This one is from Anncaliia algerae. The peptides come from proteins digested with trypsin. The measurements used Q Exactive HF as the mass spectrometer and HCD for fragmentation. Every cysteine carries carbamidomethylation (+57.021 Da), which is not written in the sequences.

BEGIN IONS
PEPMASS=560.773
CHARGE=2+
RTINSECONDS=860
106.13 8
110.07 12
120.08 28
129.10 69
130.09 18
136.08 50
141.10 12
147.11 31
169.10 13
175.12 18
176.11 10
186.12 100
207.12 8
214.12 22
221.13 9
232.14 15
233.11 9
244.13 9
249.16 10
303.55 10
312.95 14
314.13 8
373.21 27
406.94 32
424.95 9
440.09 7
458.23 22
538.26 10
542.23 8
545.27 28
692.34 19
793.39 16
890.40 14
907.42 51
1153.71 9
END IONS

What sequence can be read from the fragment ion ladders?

A neutral mass of 1119.531 Da follows from the precursor at m/z 560.773 with charge 2+.

Starting from water plus a proton (19.018), the y series reads from the C-terminus:
y1 175.12: +156.10 = R
y2 232.14: +57.02 = G
y4 458.23: +226.09 = a gap (could be E + P, in either order)
y5 545.27: +87.04 = S
y6 692.34: +147.07 = F
y7 793.39: +101.05 = T
y8 907.42: +114.03 = N
The last y ion falls 213.12 short of MH+, which corresponds to a gap (could be G + R, or N + V, in either order)

From these steps alone: [213.12]NTFS[226.09]GR.

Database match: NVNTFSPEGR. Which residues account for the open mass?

- NV: calculated 213.111, observed 213.12
- PE: calculated 226.095, observed 226.09
Whole peptide: calculated 1119.531 Da, measured 1119.531.

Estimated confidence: firm
Explained peaks:
mz,ion
120.08,imm F
175.12,y1
186.12,a2
214.12,b2
232.14,y2
314.13,internal-SPE
458.23,y4
545.27,y5
692.34,y6
793.39,y7
890.40,y8-NH3
907.42,y8